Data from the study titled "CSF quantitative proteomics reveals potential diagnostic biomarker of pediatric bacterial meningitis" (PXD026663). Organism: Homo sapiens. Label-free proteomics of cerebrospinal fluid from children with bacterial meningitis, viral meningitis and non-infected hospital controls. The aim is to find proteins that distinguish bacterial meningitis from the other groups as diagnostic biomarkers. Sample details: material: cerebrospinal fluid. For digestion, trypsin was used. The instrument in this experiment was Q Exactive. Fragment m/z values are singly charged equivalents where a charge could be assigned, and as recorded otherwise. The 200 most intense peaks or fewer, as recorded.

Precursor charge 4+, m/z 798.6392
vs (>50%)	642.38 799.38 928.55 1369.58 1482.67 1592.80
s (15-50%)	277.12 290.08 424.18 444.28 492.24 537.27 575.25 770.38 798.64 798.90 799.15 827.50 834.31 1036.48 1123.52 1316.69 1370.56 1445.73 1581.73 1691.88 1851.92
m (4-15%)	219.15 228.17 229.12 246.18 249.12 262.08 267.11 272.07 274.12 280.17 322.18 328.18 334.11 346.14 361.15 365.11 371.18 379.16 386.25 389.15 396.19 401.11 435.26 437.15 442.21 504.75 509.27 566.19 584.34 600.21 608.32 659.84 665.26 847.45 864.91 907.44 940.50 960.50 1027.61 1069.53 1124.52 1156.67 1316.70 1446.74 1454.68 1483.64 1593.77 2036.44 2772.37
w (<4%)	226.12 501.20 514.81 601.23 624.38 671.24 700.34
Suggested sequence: QPTNIYAHESMDIVFEC(+57.02)EVTGKPTPTVK
Conf.: very high, 99%
Modified residues: carbamidomethylation on C17
Molecular formula: C140H219N35O46S2
Explained intensity: 76%
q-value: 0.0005
Species: Homo sapiens
Precursor neutral mass: 3190.528 Da
Residues whose order the peaks leave open: Q1-P2, T3-E9, S10-M11, D12-I13, G21-K22, P23-T24, P25-T26, V27-K28
Matched peaks: 1369.58 is b12-H2O, 928.55 is y9, 1592.80 is y14, 1482.67 is b13-H2O, 642.38 is y6, 798.90 is parent 4+ iso1, 799.15 is parent 4+ iso2, 827.50 is y8, 444.28 is y4, 1123.52 is b10-H2O, 1370.56 is b12-NH3, 1581.73 is b14-H2O, 424.18 is b4-NH3, 770.38 is b7-H2O, 537.27 is b5-NH3, 277.12 is internal FE, 798.64 is parent 4+, 1316.69 is y12, 492.24 is internal TNIY, 1445.73 is y13, 290.08 is internal EC(+57.02), 1691.88 is y15, 1036.48 is b9-H2O, 1027.61 is y10, 246.18 is y2, 907.44 is b8-H2O, 1124.52 is b10-H2O iso1, 1156.67 is y11, 229.12 is internal DI, 249.12 is internal FE-CO, 389.15 is internal C(+57.02)EV, 960.50 is y17 2+, 262.08 is internal EC(+57.02)-CO, 1483.64 is b13-NH3, 566.19 is internal FEC(+57.02)E, 437.15 is internal FEC(+57.02), 272.07 is internal EC(+57.02)-H2O, 864.91 is b15-H2O 2+, 1069.53 is y19 2+, 334.11 is internal SMD, 267.11 is internal HE, 228.17 is y2-H2O, 624.38 is y6-H2O, 700.34 is b6-NH3, 226.12 is b2